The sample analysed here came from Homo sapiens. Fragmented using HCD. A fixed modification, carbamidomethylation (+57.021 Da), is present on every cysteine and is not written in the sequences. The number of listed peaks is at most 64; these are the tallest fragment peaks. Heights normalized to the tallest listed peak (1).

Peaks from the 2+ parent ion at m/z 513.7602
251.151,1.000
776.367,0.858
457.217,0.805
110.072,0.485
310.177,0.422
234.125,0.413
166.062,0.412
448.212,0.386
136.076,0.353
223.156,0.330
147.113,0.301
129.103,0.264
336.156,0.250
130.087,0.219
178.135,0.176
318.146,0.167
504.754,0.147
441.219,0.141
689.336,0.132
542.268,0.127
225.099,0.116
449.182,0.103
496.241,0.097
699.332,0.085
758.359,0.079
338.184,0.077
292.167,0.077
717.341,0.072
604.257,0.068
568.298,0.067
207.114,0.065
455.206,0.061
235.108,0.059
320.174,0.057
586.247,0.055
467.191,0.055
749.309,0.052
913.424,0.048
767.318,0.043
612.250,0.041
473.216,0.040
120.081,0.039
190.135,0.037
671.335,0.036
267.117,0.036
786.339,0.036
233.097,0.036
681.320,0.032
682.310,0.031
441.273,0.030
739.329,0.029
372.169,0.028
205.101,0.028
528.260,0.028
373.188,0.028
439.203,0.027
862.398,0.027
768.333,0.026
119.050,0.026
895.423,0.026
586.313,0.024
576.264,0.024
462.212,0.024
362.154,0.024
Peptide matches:
1. LHSFTMYK 99%
Modified residues: none
Share of listed intensity explained: 82%
Source protein: Tumor necrosis factor receptor superfamily member 11B (TNFRSF11B, O00300)
Measured neutral mass: 1025.506 Da
Residues whose order the peaks leave open: none
Interpreted peaks:
251.151,1.000 (b2)
776.367,0.858 (y6)
457.217,0.805 (y7²⁺)
110.072,0.485 (imm H)
310.177,0.422 (y2)
234.125,0.413 (b4-H2O²⁺)
166.062,0.412 (n/a)
448.212,0.386 (y7-H2O²⁺)
136.076,0.353 (imm Y)
223.156,0.330 (a2)
147.113,0.301 (y1)
129.103,0.264 (y1-H2O)
336.156,0.250 (SFT internal)
130.087,0.219 (y1-NH3)
178.135,0.176 (n/a)
318.146,0.167 (SFT-H2O internal)
504.754,0.147 (p-H2O²⁺)
441.219,0.141 (y3)
689.336,0.132 (y5)
542.268,0.127 (y4)
225.099,0.116 (HS internal)
449.182,0.103 (n/a)
496.241,0.097 (n/a)
699.332,0.085 (b6-H2O)
758.359,0.079 (y6-H2O)
338.184,0.077 (b3)
292.167,0.077 (y2-H2O)
717.341,0.072 (b6)
604.257,0.068 (n/a)
568.298,0.067 (n/a)
207.114,0.065 (SF-CO internal)
455.206,0.061 (n/a)
235.108,0.059 (SF internal)
320.174,0.057 (b3-H2O)
586.247,0.055 (n/a)
467.191,0.055 (n/a)
749.309,0.052 (n/a)
913.424,0.048 (y7)
767.318,0.043 (n/a)
612.250,0.041 (n/a)
473.216,0.040 (HSFT internal)
120.081,0.039 (imm F)
190.135,0.037 (n/a)
671.335,0.036 (n/a)
267.117,0.036 (n/a)
786.339,0.036 (n/a)
233.097,0.036 (TM internal)
681.320,0.032 (n/a)
682.310,0.031 (n/a)
441.273,0.030 (n/a)
739.329,0.029 (n/a)
372.169,0.028 (HSF internal)
205.101,0.028 (TM-CO internal)
528.260,0.028 (n/a)
373.188,0.028 (n/a)
439.203,0.027 (n/a)
862.398,0.027 (b7-H2O)
768.333,0.026 (n/a)
119.050,0.026 (n/a)
895.423,0.026 (y7-H2O)
586.313,0.024 (n/a)
576.264,0.024 (n/a)
462.212,0.024 (n/a)
362.154,0.024 (n/a)